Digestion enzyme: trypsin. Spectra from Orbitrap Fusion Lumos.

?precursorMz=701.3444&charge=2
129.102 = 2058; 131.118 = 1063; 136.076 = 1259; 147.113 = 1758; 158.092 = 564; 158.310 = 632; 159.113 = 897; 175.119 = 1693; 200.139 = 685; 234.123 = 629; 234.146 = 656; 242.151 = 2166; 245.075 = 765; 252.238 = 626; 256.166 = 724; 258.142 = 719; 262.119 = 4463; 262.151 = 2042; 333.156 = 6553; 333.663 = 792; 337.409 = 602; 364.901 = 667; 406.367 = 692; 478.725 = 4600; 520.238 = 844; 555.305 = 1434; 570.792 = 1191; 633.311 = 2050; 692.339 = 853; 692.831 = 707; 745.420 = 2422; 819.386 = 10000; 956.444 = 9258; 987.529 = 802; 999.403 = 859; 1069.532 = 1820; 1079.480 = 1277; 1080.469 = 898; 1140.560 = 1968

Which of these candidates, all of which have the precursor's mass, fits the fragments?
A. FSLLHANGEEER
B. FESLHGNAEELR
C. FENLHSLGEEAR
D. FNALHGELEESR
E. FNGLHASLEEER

D, namely FNALHGELEESR.

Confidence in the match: secure
Ion assignments:
mz,ion
158.09,y1-NH3
175.12,y1
234.12,a2
262.12,b2
262.15,y2
333.16,b3
478.73,y8 2+
520.24,y4
570.79,y10 2+
692.34,prec-H2O 2+
692.83,prec-NH3 2+
819.39,y7
956.44,y8
1069.53,y9
1140.56,y10